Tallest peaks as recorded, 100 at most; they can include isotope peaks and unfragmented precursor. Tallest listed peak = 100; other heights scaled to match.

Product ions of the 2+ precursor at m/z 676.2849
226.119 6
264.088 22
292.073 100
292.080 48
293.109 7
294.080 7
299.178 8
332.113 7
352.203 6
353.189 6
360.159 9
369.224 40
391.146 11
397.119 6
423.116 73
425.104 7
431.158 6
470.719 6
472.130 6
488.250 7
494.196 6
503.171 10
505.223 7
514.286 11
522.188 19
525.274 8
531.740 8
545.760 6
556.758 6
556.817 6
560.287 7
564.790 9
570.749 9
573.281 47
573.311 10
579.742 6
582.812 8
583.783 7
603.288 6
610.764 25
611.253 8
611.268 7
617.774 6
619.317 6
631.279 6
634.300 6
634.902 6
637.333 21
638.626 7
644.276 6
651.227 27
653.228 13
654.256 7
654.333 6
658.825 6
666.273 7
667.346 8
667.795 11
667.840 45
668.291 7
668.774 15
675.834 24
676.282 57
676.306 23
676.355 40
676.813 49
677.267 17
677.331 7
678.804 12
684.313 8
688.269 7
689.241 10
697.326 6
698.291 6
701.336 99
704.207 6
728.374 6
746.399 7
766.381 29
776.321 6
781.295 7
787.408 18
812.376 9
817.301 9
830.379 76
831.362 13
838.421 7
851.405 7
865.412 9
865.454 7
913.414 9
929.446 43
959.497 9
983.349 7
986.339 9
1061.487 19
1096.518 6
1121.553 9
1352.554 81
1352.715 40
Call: MC(+57.02)MVEQGM(+15.99)PPR
Probability correct: 0.99
Also possible: none in contention
Precursor error: -0.0 ppm | Backbone bonds with an ion: 7 of 10 | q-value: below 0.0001 | Precursor neutral mass: 1350.555 Da | Residues the ladder does not order: G7-M8, P9-R11
Assignments: a2 264.09 | b2 292.08 | y3-NH3 352.20 | int(MVE) 360.16 | y3 369.22 | int(C(+57.02)MV) 391.15 | b3 423.12 | b4 522.19 | y5 573.28 | y10^2 610.76 | y10^2 iso1 611.27 | b5 651.23 | parent^2 676.28 | y6-NH3 684.31 | y6 701.34 | y7-CH4SO 766.38 | y7-H2O 812.38 | y7 830.38 | y8-CH4SO 865.45 | y8 929.45 | b8 983.35

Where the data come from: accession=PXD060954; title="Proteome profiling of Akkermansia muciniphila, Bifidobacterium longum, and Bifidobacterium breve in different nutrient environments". Material from Akkermansia muciniphila ATCC BAA-835 was analysed. Sample conditions: strain: ATCC BAA-835; treatment: monoculture; medium: BHI base medium; material: cell pellet; time: 24 h. Cleavage enzyme: trypsin. For these measurements the instrument was timsTOF Pro.